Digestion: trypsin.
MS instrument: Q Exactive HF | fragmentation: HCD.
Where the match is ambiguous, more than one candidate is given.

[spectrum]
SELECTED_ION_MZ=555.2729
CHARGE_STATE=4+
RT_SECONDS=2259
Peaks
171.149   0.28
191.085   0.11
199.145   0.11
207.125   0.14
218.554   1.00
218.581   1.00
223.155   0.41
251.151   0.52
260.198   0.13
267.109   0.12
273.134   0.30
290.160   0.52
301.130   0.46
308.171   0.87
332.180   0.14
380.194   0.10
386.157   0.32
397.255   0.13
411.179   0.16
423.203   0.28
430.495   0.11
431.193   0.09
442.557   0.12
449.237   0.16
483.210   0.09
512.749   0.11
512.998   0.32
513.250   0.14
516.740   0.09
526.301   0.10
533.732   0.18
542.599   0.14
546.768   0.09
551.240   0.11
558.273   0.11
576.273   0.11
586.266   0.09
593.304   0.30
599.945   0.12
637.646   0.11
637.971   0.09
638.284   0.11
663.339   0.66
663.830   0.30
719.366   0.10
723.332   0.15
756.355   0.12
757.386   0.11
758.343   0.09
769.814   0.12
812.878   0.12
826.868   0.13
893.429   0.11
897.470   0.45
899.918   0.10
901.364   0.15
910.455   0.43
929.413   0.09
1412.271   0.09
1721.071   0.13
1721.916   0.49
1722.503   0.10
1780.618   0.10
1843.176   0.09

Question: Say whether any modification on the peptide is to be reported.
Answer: No reportable modification.

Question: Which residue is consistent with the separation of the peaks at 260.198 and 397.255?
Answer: With a residue mass of 137.059, histidine (H) matches the gap of 137.057.

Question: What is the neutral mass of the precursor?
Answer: Subtract 1.00728 from the m/z and multiply the result by 4: 2217.062 Da.

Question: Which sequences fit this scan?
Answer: GLHLGDYHHYQPHHEHIK
Certainty: confident
Other contenders: none

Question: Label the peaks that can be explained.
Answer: 260.198 y2, 397.255 y3, 526.301 y4, 332.180 y5++, 897.470 y7, 449.237 y7++, 663.339 y10++, 442.557 y10+++, 542.599 y12+++, 599.945 y14+++, 637.646 y15+++, 512.749 y16++++, 308.171 b3, 593.304 b6, 756.355 b7, 893.429 b8, 723.332 y11-NH3++, 290.160 b3-H2O, 380.194 int EHI, 638.284 int PHHEH